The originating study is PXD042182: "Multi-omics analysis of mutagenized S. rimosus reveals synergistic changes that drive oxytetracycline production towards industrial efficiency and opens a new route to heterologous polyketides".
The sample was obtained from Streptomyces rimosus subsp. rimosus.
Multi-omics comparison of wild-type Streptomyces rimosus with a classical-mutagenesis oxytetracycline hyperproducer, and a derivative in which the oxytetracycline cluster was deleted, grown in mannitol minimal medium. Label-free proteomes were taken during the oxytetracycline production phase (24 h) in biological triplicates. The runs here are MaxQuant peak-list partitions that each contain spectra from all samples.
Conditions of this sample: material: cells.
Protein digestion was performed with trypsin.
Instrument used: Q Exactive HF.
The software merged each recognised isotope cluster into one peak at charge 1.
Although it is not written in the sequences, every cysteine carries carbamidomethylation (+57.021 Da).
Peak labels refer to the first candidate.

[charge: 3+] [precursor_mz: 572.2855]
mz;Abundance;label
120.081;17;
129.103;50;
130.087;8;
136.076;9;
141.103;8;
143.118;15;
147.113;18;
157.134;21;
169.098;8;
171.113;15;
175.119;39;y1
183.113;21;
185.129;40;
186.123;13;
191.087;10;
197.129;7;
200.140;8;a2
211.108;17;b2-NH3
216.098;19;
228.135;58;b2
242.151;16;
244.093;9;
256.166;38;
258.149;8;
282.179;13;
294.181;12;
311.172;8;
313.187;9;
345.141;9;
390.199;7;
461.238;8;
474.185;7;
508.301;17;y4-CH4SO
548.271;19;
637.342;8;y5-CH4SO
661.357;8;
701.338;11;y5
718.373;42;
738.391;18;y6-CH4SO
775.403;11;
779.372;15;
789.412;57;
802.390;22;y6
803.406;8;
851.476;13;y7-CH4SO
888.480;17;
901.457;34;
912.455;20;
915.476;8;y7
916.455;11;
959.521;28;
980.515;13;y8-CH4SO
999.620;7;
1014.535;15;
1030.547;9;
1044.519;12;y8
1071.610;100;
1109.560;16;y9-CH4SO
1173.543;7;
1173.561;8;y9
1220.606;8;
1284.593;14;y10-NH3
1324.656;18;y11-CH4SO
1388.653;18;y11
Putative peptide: LNVSQEELTEHLM(ox)R
Match probability: 99%
Runners-up: nothing close
Modifications: oxidation on M13; Molecular formula: C71H119N21O26S; Mass error: -0.5 ppm; Share of listed intensity explained: 28%; From protein: Trigger factor (tig, A0ABY3ZBJ6); Protein positions: 367-380